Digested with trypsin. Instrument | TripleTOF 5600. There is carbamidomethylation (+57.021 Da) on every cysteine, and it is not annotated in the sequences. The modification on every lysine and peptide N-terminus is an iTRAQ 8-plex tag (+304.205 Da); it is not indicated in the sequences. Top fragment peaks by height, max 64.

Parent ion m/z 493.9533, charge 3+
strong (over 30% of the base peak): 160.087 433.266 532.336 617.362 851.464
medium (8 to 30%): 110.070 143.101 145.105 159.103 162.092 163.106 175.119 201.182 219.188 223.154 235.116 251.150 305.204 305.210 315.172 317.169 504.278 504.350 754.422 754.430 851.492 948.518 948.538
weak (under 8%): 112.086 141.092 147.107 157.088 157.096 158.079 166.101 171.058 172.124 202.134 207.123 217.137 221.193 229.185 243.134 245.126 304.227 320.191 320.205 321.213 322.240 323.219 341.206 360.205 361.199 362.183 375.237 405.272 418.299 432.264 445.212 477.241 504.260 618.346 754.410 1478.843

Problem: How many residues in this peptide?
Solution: Residues: 10.

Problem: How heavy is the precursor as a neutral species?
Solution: With 1.00728 as the proton mass, (m/z − 1.00728) × 3 = 1478.838 Da.

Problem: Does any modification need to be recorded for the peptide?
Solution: No modifications to list.

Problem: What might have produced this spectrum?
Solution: QVPPHIELSR
Assignment confidence: high, 99%

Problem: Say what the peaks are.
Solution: 175.12: y1, 375.24: y3, 504.28: y4, 617.36: y5, 754.42: y6, 851.46: y7, 948.52: y8, 433.27: b1, 532.34: b2, 245.13: y2-NH3, 405.27: a1, 504.35: a2, 110.07: H immonium, 112.09: R-NH3 immonium, 305.21: intact tag

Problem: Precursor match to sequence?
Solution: A theoretical m/z of 493.9577 puts the error at -8.9 ppm.